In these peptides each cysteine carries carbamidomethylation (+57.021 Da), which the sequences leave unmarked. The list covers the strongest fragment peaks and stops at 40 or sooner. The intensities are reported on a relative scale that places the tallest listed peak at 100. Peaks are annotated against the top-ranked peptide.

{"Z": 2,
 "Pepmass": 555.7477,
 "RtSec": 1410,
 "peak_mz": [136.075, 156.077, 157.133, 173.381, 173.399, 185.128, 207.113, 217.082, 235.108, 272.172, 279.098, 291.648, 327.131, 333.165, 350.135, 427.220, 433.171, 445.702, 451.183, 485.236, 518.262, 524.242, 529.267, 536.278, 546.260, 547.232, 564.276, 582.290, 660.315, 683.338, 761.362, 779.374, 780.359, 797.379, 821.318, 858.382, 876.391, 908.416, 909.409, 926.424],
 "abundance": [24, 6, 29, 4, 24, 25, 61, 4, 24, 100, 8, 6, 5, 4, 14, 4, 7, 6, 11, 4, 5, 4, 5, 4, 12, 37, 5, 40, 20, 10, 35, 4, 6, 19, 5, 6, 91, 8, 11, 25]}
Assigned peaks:
- 272.172: y2
- 547.232: y4
- 660.315: y5
- 761.362: y6
- 876.391: y7
- 235.108: b2
- 350.135: b3
- 451.183: b4
- 858.382: y7-H2O
- 433.171: b4-H2O
- 546.260: b5-H2O
- 821.318: b7-H2O
- 207.113: a2
- 217.082: DT internal
- 279.098: YD internal
- 136.075: imm. Y
Best candidate: AYDTICDPR
How sure: 99%
Molecular formula: C46H71N13O17S
Calculated monoisotopic mass: 1109.4812 Da
Bonds covered: 5 of 8
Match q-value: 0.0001

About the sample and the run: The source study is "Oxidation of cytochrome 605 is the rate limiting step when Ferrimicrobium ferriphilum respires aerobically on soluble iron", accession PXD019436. Source species: Ferrimicrobium acidiphilum DSM 19497. Sample conditions: run type: fraction series; strain: DSM 19497; material: cells; fraction: basic reverse phase fraction 04. The peptides come from proteins digested with trypsin. Spectra from Orbitrap Fusion, fragmentation method HCD.